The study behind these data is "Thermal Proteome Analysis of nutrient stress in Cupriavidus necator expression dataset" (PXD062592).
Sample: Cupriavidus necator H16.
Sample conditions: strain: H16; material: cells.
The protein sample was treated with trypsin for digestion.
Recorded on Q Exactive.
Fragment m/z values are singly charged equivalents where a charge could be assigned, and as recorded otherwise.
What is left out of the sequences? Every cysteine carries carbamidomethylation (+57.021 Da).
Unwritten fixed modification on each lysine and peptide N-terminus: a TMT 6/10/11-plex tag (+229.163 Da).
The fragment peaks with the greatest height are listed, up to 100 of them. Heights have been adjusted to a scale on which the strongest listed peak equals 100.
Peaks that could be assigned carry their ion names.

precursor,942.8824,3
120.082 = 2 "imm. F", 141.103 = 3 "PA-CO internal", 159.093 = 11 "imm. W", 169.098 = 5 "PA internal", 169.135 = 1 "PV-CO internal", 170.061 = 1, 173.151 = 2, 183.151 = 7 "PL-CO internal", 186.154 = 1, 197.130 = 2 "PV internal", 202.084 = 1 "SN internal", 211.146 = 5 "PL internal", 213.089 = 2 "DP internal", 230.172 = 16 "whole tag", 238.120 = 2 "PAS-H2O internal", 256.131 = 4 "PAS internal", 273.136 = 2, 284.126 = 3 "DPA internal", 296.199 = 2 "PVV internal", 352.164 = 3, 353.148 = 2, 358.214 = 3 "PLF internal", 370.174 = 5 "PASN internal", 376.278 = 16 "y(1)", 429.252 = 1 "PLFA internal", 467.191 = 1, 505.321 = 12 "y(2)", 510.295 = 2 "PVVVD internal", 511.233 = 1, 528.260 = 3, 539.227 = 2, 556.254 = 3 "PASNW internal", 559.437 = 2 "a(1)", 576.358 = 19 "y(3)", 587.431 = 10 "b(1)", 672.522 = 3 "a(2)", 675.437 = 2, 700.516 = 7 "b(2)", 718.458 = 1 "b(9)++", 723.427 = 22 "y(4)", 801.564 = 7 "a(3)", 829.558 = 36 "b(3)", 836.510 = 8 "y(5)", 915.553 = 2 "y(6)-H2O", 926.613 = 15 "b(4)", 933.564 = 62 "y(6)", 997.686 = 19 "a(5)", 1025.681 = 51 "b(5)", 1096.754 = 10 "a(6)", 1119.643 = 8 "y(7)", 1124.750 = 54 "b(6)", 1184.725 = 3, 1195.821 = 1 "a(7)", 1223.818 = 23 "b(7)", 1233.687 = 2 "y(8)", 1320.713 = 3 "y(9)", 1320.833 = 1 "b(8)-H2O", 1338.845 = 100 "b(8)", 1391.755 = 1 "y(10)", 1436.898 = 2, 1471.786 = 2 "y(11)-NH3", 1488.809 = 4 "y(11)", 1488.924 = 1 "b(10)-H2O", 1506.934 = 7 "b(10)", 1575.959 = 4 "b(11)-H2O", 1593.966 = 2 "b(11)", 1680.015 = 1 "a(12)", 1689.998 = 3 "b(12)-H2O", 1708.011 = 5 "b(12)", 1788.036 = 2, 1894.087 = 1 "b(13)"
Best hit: KLEPVVVDPASNWPLFAEK
Conf.: near certain, 99%
Alternatives: none
Formula: C125[13C]12H215N26[15N]3O34; Calculated mass: 2825.6300 Da; Intensity explained: 96%; Bonds covered: 18 of 18; Observed mass: 2825.625 Da; Residues whose order the peaks leave open: none